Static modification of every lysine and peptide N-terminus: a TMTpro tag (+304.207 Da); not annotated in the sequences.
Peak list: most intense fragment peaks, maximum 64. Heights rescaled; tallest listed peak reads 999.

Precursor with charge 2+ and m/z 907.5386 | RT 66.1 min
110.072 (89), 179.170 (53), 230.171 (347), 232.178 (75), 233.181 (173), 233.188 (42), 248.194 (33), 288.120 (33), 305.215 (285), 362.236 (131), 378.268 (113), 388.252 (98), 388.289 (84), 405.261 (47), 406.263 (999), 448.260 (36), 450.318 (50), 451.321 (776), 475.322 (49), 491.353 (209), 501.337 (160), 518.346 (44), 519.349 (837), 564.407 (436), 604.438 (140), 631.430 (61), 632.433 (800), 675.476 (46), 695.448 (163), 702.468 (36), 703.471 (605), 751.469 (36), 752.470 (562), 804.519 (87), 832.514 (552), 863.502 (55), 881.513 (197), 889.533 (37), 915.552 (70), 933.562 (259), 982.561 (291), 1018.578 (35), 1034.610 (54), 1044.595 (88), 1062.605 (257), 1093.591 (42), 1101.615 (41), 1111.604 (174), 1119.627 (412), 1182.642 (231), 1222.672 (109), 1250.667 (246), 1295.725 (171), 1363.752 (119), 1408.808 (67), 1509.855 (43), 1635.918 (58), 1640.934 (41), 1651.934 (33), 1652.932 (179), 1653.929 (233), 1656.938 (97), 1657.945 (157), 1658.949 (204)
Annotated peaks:
- 288.120: internal TEG
- 305.215: tag ion
- 378.268: a1+
- 406.263: b1+
- 451.321: y1+
- 491.353: a2+
- 501.337: b2-H2O+
- 519.349: b2+
- 564.407: y2+
- 604.438: a3+
- 632.433: b3+
- 675.476: a4+
- 695.448: y3+
- 703.471: b4+
- 752.470: y4+
- 804.519: a5+
- 832.514: b5+
- 863.502: y5-H2O+
- 881.513: y5+
- 915.552: b6-H2O+
- 933.562: b6+
- 982.561: y6+
- 1034.610: a7+
- 1044.595: b7-H2O+
- 1062.605: b7+
- 1093.591: y7-H2O+
- 1101.615: b8-H2O+
- 1111.604: y7+
- 1119.627: b8+
- 1182.642: y8+
- 1222.672: a9+
- 1250.667: b9+
- 1295.725: y9+
- 1363.752: b10+
- 1408.808: y10+
Best candidate: TILAETEGMLK (prob. 0.99)
Formula: C68[13C]14H142N14[15N]4O24S
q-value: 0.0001
Protein: Ribosome-binding protein 1 (Rrbp1, Q99PL5)
Neutral mass: 1813.063 Da
Order taken from the database: none

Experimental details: The sample was sourced from Mus musculus. Experimental condition: run type: fraction series; material: liver; fraction: 48. The digestion used trypsin. Fragmentation was carried out by HCD, with Orbitrap Exploris 480 as the instrument.